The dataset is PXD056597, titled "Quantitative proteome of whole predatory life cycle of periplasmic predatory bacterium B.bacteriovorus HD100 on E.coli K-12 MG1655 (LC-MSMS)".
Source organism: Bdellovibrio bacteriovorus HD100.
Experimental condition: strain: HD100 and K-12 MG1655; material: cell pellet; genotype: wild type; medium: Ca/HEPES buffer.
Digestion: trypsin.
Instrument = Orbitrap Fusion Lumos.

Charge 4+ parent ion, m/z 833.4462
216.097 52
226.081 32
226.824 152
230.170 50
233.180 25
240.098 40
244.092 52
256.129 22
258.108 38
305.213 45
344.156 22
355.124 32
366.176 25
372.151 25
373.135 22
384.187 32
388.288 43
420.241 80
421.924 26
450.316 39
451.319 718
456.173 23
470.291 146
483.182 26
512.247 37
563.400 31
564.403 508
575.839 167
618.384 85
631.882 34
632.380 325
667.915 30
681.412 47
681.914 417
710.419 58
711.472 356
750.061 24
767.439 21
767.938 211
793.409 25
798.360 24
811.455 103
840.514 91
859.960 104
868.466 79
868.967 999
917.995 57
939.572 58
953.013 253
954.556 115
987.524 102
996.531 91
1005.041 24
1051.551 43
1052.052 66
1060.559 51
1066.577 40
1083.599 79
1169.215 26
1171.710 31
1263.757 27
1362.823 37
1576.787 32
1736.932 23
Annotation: y1 +K[TMTpro] at 451.319, y2 +L at 564.403, y3 +F at 711.472, y4 +E at 840.514, y5 +N at 954.556, y6 +E at 1083.599, b1 +[TMTpro]-D at 420.241, b3 +SK[TMTpro] at 939.572, b3^2 at 470.291, b5^2 +PN at 575.839, b6 +I at 1263.757, b6^2 at 632.380, b7 +V at 1362.823, b7^2 at 681.914, b8^2 +G at 710.419, b9^2 +D at 767.938, b10^2 +S at 811.455, b11 +D at 1736.932, b11^2 at 868.967, b13^2 +PA at 953.013, b14^2 +S at 996.531, b15^2 +Q at 1060.559, y6-NH3 at 1066.577, b11-H2O^2 at 859.960, b14-H2O^2 at 987.524, b15-H2O^2 at 1051.551, b15-NH3^2 at 1052.052, int SQ at 216.097, int EN-H2O at 226.081, int QE-H2O at 240.098, int EN at 244.092, int PAS at 256.129, int QE at 258.108, int SQQ at 344.156, int ENE-H2O at 355.124, int QEN at 372.151, int ENE at 373.135, int PASQ at 384.187, int PASQQ at 512.247, intact tag at 305.213
Proposed sequence: [TMTpro]-DSK[TMTpro]PNIVGDSDPASQQENEFLK[TMTpro] (prob. 99%)
Modified residues: a TMTpro tag on the N-terminus, a TMTpro tag on K3 and a TMTpro tag on K22 | Monoisotopic mass: 3329.7561 Da | Mass error: -0.1 ppm | Explained intensity: 85% | Backbone bonds with an ion: 18 of 21 | Protein match: Flagellar motor switch protein FliG C-terminal domain-containing protein (B9G79_14110, A0A1Z3NB04) | Residues: 175-196 | Residues the ladder does not order: S2-K3, P4-N5, P12-A13